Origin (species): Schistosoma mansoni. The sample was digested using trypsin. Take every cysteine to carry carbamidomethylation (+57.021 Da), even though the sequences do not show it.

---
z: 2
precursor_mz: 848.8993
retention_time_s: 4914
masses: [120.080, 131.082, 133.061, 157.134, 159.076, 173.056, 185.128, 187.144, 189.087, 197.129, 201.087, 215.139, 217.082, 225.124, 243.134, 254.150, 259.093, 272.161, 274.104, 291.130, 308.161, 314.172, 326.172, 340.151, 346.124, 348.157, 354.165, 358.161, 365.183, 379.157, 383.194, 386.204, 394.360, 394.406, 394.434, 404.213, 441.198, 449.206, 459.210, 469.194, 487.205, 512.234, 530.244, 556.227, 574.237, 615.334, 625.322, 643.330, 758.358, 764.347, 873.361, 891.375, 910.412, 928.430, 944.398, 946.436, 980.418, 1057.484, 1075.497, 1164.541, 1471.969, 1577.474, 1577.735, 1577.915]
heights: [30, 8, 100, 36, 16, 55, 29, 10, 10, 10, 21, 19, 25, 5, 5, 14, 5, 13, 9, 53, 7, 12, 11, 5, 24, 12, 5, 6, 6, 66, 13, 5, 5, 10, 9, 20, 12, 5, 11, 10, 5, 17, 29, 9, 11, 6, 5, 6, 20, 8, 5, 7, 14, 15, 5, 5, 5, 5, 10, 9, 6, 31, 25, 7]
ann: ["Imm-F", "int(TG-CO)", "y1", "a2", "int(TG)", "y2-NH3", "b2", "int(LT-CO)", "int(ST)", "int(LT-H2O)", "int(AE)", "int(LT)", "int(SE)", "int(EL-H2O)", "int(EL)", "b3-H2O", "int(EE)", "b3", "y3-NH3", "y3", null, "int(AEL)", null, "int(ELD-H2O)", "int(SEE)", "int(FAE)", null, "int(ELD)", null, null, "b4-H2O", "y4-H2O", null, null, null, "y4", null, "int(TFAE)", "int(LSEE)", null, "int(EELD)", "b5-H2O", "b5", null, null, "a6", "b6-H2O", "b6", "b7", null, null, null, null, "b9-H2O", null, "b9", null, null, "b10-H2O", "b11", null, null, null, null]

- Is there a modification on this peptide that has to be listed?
  No, none to report.

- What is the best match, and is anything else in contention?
  ALSEELDSTFAELTGN, 99%

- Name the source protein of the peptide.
  Tropomyosin-2 (P42638), residues 269 to 284 (shared; other genes: 3).